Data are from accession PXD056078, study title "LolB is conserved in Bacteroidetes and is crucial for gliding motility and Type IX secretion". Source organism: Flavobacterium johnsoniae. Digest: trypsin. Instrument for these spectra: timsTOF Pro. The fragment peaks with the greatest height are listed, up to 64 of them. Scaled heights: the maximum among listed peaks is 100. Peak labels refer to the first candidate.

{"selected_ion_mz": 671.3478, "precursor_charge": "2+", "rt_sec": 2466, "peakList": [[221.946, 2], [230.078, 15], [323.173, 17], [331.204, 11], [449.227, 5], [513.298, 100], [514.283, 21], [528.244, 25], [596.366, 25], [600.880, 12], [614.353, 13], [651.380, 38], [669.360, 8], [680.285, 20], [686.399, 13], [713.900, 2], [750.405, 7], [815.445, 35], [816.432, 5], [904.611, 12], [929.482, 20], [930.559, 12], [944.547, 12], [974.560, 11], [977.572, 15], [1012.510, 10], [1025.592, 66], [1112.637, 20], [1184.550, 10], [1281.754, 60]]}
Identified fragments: y3 at 331.20, y6 at 686.40, y7 at 815.45, y9 at 1025.59, y9 2+ at 513.30, y10 at 1112.64, b2 at 230.08
Best hit: NDSPLELIESPK (90%)
Mods: none; Chemical formula: C58H96N14O22; Explained intensity: 42%; Cleavages seen: 5 of 11; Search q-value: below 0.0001; Measured neutral mass: 1340.681 Da